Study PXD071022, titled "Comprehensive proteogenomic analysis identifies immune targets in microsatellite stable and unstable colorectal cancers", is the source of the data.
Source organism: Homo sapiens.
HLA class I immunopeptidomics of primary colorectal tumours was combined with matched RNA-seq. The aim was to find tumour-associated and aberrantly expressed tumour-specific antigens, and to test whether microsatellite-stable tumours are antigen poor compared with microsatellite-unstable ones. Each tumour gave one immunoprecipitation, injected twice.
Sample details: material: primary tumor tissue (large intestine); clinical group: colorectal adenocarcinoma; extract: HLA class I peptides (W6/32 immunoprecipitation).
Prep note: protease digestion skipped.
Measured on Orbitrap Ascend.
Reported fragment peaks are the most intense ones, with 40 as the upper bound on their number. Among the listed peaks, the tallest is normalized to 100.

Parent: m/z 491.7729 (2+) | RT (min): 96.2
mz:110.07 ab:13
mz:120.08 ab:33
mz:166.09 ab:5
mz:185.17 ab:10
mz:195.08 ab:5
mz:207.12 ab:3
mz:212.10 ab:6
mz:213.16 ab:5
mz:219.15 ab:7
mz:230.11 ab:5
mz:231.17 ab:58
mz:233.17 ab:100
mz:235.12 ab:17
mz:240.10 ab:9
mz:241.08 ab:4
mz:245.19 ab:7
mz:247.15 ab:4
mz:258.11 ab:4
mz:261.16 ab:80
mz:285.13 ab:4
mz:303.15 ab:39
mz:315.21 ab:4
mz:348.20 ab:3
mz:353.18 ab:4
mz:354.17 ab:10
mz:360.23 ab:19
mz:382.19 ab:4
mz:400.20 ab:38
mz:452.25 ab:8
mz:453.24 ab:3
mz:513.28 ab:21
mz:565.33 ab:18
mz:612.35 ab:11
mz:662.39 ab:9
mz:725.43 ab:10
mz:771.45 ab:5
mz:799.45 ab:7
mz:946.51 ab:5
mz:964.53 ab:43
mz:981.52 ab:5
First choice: QELVLPHF (confidence 0.99)
PTMs: none
Molecular formula: C47H71N11O12
Mass error: +2.9 ppm
Explained intensity: 41%
Bonds covered: 6 of 7
Protein's organism: Homo sapiens
Neutral mass: 981.531 Da
Annotated peaks:
166.09: y1
303.15: y2
400.20: y3
513.28: y4
612.35: y5
725.43: y6
258.11: b2
285.13: y2-H2O
382.19: y3-H2O
240.10: b2-H2O
241.08: b2-NH3
353.18: b3-H2O
354.17: b3-NH3
452.25: b4-H2O
453.24: b4-NH3
565.33: b5-H2O
662.39: b6-H2O
799.45: b7-H2O
230.11: a2
348.20: int. LPH
110.07: Imm-H
120.08: Imm-F